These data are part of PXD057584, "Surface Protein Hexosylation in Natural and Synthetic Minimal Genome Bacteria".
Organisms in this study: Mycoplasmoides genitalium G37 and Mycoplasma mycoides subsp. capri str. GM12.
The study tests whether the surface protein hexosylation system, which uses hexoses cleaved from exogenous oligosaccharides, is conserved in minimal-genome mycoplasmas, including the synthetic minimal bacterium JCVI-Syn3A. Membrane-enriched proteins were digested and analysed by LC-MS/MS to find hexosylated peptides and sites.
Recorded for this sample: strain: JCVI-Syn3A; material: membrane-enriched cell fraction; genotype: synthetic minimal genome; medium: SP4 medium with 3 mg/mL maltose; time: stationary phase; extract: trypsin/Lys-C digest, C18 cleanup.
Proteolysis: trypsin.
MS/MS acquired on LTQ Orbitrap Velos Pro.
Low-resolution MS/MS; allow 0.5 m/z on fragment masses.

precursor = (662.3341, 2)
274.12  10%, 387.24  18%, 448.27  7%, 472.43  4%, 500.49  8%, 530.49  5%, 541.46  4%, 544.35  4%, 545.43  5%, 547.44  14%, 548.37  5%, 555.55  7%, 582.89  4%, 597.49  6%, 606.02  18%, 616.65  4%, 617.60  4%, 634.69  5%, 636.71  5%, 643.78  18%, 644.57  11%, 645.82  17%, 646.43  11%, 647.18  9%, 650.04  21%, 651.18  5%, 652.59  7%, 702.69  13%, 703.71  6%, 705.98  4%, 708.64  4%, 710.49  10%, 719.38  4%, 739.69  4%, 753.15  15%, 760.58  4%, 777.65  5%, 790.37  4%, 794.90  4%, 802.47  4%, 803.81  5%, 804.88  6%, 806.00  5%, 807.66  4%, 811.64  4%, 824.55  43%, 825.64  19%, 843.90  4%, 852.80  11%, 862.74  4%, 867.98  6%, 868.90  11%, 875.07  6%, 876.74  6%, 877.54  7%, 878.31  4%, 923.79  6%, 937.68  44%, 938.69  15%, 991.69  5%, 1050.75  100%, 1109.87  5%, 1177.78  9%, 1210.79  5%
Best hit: IC(cam)LINYVDGEK
Probability: 0.99
Molecular formula: C58H94N14O19S; Calculated mass: 1322.6540 Da; Precursor mass error: -0.3 ppm; Protein match: Large ribosomal subunit protein uL2 (rplB, Q6MSM8); Neutral mass: 1322.654 Da; Specificity: one end was not made by the enzyme; Order not fixed by the main ion series: G9-E10
Identified fragments: b2 or y5(2+) = 274.12, b3 = 387.24, y4 = 448.27, a4 = 472.43, b4 = 500.49, y5-17 = 530.49, y5 = 547.44, y5 M+1 = 548.37, b5-17 = 597.49, y10(2+) = 606.02, y6 = 710.49, b6-17 = 760.58, b6 = 777.65, y7 = 824.55, y7 M+1 = 825.64, b7 = 876.74, y8 = 937.68, y8 M+1 = 938.69, b8 = 991.69, y9 = 1050.75, b10 = 1177.78, y10 = 1210.79